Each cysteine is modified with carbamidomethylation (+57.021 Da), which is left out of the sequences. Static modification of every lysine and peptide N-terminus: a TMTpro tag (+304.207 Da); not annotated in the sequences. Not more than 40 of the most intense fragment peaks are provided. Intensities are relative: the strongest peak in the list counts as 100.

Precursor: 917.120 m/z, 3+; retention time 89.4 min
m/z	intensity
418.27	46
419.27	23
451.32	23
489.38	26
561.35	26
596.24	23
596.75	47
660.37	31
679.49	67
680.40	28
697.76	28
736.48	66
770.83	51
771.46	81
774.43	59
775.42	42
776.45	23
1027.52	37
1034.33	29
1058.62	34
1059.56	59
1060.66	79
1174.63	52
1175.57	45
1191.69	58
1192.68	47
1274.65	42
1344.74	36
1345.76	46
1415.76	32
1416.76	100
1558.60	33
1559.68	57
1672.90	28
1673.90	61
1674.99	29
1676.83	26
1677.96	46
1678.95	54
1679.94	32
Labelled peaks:
451.32	y(1)
679.49	y(3)
736.48	y(4)
1191.69	y(9)
596.75	y(9)²⁺
1558.60	b(10)
770.83	b(10)-H2O²⁺
697.76	b(9)-H2O²⁺ or b(9)-NH3²⁺
680.40	y(3)+i
1192.68	y(9)+i
Match: YFAYDCEASFPGISTGPMK
Est. probability: 0.90
Alternatives: nothing close
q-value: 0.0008; Neutral mass: 2748.338 Da; Residues the ladder does not order: Y1-F10, P11-T15, P17-M18

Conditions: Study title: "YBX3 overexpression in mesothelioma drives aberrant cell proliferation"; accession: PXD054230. The sample comes from Homo sapiens. Protease: trypsin. Run on Orbitrap Fusion Lumos, fragmented with CID. Expect fragment mass errors of up to 0.5 m/z.